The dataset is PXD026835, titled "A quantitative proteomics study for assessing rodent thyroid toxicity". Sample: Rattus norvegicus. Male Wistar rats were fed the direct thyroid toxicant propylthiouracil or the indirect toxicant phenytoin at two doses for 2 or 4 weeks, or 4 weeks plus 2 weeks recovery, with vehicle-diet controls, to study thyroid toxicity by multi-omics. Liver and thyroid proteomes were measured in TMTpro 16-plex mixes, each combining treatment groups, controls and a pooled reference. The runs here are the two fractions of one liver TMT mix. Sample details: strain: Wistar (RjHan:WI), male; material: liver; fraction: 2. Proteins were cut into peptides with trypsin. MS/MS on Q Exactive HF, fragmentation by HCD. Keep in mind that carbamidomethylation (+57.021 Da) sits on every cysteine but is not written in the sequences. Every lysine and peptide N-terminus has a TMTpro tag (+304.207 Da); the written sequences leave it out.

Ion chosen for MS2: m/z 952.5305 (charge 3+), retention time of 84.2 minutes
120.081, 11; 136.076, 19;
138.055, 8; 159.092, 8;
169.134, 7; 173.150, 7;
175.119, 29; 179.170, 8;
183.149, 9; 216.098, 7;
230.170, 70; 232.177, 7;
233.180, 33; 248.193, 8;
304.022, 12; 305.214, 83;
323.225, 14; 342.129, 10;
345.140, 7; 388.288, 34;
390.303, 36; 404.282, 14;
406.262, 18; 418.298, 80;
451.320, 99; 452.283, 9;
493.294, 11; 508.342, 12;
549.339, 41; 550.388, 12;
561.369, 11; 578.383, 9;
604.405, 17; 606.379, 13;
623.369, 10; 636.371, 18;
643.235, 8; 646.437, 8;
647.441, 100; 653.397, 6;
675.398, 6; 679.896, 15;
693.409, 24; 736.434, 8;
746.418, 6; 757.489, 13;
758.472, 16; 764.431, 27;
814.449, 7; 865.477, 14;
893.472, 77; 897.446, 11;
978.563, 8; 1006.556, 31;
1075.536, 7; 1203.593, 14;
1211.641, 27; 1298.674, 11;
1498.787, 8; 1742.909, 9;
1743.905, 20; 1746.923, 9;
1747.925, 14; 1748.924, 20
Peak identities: y1 at 451.320; y2 at 550.388; y3 at 647.441; y5++ at 604.405; b1 at 418.298; b2 at 549.339; b3 at 636.371; b4 at 764.431; b5 at 893.472; b6 at 1006.556; y4-H2O at 757.489; y4-NH3 at 758.472; b4-H2O at 746.418; a1 at 390.303; a4 at 736.434; a5 at 865.477; a6 at 978.563; internal-SQ at 216.098; internal-PED at 342.129; internal-SQE at 345.140; internal-KQ at 561.369; internal-PEDWD at 643.235; internal-PEDWDK at 1075.536; immonium W at 159.092; whole tag at 305.214
Rank 1: LMSQELPEDWDKQPVK - high, 99%
Chemical formula: C110[13C]21H210N24[15N]6O37S; Calculated mass: 2854.5721 Da; Error: -0.8 ppm; Backbone bonds with an ion: 10 of 15; Taxon: Rattus norvegicus; Measured neutral mass: 2854.570 Da; Peptide ends: one end was not made by the enzyme; Order not shown by the fragments: P7-D11, K12-Q13